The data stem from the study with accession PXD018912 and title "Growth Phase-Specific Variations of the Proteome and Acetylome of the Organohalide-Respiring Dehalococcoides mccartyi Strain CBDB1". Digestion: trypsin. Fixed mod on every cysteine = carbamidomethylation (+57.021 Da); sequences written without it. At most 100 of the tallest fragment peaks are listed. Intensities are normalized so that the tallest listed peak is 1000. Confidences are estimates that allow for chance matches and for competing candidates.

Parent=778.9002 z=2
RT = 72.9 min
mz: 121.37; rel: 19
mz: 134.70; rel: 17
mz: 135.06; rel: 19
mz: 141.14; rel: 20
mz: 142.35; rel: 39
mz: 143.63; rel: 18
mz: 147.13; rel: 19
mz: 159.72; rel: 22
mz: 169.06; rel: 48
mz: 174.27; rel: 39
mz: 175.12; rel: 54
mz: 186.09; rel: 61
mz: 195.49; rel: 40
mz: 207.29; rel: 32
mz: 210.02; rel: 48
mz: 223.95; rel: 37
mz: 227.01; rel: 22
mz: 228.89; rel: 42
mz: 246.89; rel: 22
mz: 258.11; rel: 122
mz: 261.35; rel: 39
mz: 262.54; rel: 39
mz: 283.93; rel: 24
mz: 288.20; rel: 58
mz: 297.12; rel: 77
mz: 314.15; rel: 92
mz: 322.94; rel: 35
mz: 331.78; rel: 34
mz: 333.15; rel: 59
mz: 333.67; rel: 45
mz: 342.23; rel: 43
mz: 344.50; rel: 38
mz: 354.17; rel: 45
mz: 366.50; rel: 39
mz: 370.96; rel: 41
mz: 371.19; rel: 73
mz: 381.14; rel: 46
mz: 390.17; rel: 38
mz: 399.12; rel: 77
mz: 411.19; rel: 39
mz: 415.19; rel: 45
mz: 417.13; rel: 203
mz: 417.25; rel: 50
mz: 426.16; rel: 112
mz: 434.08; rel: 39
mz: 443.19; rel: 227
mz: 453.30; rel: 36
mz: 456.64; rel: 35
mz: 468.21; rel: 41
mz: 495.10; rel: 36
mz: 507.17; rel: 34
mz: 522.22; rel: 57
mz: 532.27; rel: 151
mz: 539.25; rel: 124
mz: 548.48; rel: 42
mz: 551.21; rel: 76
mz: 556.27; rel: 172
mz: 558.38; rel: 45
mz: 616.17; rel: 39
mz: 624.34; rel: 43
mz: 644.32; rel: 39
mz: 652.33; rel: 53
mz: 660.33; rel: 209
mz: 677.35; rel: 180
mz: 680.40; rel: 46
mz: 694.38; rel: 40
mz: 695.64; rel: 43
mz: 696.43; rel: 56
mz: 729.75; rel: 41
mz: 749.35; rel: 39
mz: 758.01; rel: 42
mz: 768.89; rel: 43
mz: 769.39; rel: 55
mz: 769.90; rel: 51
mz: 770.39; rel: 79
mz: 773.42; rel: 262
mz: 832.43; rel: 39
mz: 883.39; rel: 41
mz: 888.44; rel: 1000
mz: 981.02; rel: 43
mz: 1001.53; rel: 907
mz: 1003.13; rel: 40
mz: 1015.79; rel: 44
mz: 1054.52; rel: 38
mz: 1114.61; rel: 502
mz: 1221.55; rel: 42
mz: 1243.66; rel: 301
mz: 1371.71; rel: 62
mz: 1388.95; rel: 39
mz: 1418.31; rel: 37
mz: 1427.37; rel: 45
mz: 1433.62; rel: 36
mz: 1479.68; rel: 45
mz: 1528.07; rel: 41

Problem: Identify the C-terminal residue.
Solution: Residue: arginine (R).

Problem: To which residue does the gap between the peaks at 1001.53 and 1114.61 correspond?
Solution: Observed difference: 113.08. Matching residue: leucine or isoleucine (L/I). Residue mass: 113.08.

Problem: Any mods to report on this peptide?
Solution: Negative.

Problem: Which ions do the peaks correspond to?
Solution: 175.12 y1 +R, 288.20 y2 +I, 417.25 y3 +E, 532.27 y4 +D, 660.33 y5 +Q, 773.42 y6 +L, 888.44 y7 +D, 1001.53 y8 +I, 1114.61 y9 +L, 1243.66 y10 +E, 1371.71 y11 +Q, 186.09 b2 +AN, 314.15 b3 +Q, 443.19 b4 +E, 556.27 b5 +L, 677.35 y11-H2O^2+, 169.06 b2-NH3, 297.12 b3-NH3, 426.16 b4-NH3, 539.25 b5-NH3, 652.33 b6-NH3, 415.19 a4, 770.39 p-NH3^2+, 258.11 int(QE), 371.19 int(QEL)

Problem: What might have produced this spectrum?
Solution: ANQELIDLQDEIR - high

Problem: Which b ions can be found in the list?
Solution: b2, b3, b4 and b5.

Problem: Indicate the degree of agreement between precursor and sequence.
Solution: By calculation the m/z is 778.8994, which means an error of +1.1 ppm.